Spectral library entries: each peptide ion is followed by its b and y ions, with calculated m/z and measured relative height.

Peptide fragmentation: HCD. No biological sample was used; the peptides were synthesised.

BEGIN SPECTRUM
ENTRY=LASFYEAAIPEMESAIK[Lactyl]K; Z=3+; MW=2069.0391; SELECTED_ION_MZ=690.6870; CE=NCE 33
mass/charge	Int. (%)	ion
147.113	81.3	y1
185.128	18.2	b2
272.160	19.5	b3
347.229	66.1	y2
460.313	28.9	y3
552.784	78.1	y9^2+
618.382	38.1	y5
747.425	25.2	y6
782.372	19.9	b7
878.465	66.6	y7
962.474	19.1	b17^2+
1007.508	36.6	y8
1104.561	100.0	y9
END SPECTRUM

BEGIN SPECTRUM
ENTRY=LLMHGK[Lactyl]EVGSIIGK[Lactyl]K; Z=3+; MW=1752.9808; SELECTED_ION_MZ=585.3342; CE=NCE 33
mass/charge	Int. (%)	ion
147.113	32.8	y1
227.175	28.5	b2
347.229	24.8	y2
376.710	10.8	b6^2+
404.250	86.4	y3
441.231	14.1	b7^2+
495.275	10.1	b4
517.334	100.0	y4
552.296	5.8	b5
630.419	26.4	y5
698.893	4.6	y12^2+
717.451	22.6	y6
752.412	26.3	b6
764.414	4.9	y13^2+
774.472	73.8	y7
873.540	12.7	y8
881.455	73.6	b7
980.523	15.8	b8
1037.545	9.7	b9
1124.577	13.5	b10
1259.721	7.5	y11
END SPECTRUM

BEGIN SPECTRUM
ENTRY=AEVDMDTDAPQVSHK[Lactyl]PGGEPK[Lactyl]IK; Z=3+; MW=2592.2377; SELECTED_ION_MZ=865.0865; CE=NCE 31
mass/charge	Int. (%)	ion
147.113	10.0	y1
201.087	100.0	b2
260.197	6.2	y2
300.155	16.1	b3
372.219	1.6	y6^2+
415.182	20.5	b4
449.256	1.7	y8^2+
460.313	0.5	y3
546.223	1.9	b5
549.314	1.3	y9^2+
557.366	34.5	y4
617.843	0.7	y10^2+
661.250	2.2	b6
661.359	10.3	y11^2+
686.408	0.7	y5
743.430	2.0	y6
762.297	1.5	b7
774.923	0.7	y13^2+
800.451	0.3	y7
823.449	32.0	y14^2+
858.968	25.6	y15^2+
877.324	0.5	b8
897.504	48.1	y8
916.481	9.4	y16^2+
948.362	0.9	b9
967.005	14.5	y17^2+
1018.947	0.4	b19^2+
1024.518	18.8	y18^2+
1090.039	11.6	y19^2+
1097.620	9.5	y9
1147.552	24.8	y20^2+
1173.473	0.2	b11
1197.086	4.6	y21^2+
1234.679	3.0	y10
1321.711	9.2	y11
1420.779	2.4	y12
1496.632	3.6	b14
1645.891	4.1	y14
END SPECTRUM

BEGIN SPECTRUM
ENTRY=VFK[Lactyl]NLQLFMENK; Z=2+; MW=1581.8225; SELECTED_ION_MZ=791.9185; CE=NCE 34
mass/charge	Int. (%)	ion
147.113	34.0	y1
247.144	28.4	b2
261.156	91.4	y2
390.198	37.0	y3
447.260	80.6	b3
455.229	6.7	y7^2+
521.239	95.4	y4
561.303	16.7	b4
668.307	98.7	y5
674.387	17.9	b5
781.391	84.9	y6
909.450	47.7	y7
1022.534	51.4	y8
1136.577	100.0	y9
1336.693	39.8	y10
END SPECTRUM

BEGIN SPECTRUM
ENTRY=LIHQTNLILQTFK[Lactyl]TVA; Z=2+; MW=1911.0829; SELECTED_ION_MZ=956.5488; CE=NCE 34
mass/charge	Int. (%)	ion
189.123	4.5	y2
227.175	4.8	b2
364.234	18.0	b3
467.279	5.7	b8^2+
490.287	4.1	y4
492.293	11.5	b4
523.821	3.7	b9^2+
593.341	11.0	b5
638.375	6.8	b11^2+
707.383	38.4	b6
820.468	75.6	b7
933.552	100.0	b8
1046.636	47.7	b9
1174.694	25.4	b10
1275.742	11.8	b11
1422.810	11.2	b12
END SPECTRUM

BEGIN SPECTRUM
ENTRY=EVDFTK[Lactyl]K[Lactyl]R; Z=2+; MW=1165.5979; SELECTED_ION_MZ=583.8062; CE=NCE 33
mass/charge	Int. (%)	ion
175.119	32.0	y1
229.118	8.2	b2
338.703	6.3	y4^2+
344.145	3.7	b3
375.235	29.8	y2
412.237	5.4	y5^2+
575.351	49.2	y3
676.399	87.2	y4
823.467	41.8	y5
938.494	100.0	y6
END SPECTRUM

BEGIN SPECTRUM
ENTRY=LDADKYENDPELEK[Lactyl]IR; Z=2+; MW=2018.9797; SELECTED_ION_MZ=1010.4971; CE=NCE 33
mass/charge	Int. (%)	ion
175.119	13.0	y1
229.118	15.6	b2
300.155	4.6	b3
415.182	9.4	b4
488.319	6.1	y3
617.362	5.8	y4
730.446	10.3	y5
956.541	100.0	y7
1064.453	5.9	b9
1071.568	8.9	y8
1185.611	14.7	y9
1314.654	24.6	y10
1477.717	25.4	y11
END SPECTRUM